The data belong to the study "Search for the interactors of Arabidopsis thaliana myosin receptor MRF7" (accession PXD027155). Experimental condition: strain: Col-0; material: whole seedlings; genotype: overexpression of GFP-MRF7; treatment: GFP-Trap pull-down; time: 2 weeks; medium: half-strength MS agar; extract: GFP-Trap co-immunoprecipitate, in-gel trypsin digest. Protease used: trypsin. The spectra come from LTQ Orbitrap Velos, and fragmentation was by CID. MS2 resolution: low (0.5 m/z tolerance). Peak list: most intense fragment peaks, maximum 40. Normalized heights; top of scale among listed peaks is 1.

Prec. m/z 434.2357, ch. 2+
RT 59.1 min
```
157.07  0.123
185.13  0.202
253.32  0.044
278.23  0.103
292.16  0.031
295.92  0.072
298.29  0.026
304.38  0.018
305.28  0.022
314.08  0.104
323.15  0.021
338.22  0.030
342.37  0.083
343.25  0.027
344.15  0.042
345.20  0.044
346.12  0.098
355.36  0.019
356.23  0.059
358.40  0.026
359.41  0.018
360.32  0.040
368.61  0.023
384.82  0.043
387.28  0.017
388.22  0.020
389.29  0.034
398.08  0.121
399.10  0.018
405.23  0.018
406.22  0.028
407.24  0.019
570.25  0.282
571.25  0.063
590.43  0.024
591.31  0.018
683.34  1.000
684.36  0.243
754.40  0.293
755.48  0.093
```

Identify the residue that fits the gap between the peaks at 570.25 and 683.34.
The residue mass of leucine or isoleucine (L/I) is 113.08, which matches the gap of 113.09.

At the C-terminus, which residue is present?
The residue is lysine (K).

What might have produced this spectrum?
IALYEMK [almost certain]

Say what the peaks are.
* 157.07 = a(2)
* 185.13 = b(2)
* 278.23 = y(2)
* 298.29 = b(3)
* 342.37 = y(5)(2+)
* 570.25 = y(4)
* 571.25 = y(4)+i
* 590.43 = b(5)
* 683.34 = y(5)
* 684.36 = y(5)+i
* 754.40 = y(6)
* 755.48 = y(6)+i

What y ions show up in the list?
y2, y4, y5 and y6.

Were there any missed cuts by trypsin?
No missed sites.